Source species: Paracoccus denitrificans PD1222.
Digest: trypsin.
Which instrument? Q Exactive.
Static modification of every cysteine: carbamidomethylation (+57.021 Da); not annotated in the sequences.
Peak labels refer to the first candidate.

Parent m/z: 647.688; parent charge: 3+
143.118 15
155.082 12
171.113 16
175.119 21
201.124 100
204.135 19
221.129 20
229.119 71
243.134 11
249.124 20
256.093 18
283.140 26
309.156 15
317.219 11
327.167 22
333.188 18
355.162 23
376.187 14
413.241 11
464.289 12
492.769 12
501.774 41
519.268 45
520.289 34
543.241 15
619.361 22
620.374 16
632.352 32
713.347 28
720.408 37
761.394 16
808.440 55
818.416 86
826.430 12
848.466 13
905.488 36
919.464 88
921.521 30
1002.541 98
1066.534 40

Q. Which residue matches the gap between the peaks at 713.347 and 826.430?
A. For a gap of 113.083, the match is leucine or isoleucine (L/I), with residue mass 113.084.

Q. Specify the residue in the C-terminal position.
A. Arginine, i.e. R.

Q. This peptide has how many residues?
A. Length: 18 residues.

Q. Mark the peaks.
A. 143.118 -> a2; 171.113 -> b2; 175.119 -> y1; 283.140 -> internal PGQ; 413.241 -> b4; 492.769 -> y9-18^2+; 501.774 -> y9^2+; 520.289 -> y4; 619.361 -> y5; 713.347 -> b7; 720.408 -> y6; 826.430 -> b8; 848.466 -> y7; 905.488 -> y8; 1002.541 -> y9

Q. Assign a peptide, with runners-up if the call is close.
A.
  AVIEGQDLIPGQTVTLMR, 0.99
Likely interfering peptide: EGSVLGMGVFIGK (2+), giving 204.135 -> y2; 317.219 -> y3; 464.289 -> y4; 620.374 -> y6; 808.440 -> y8; 921.521 -> y9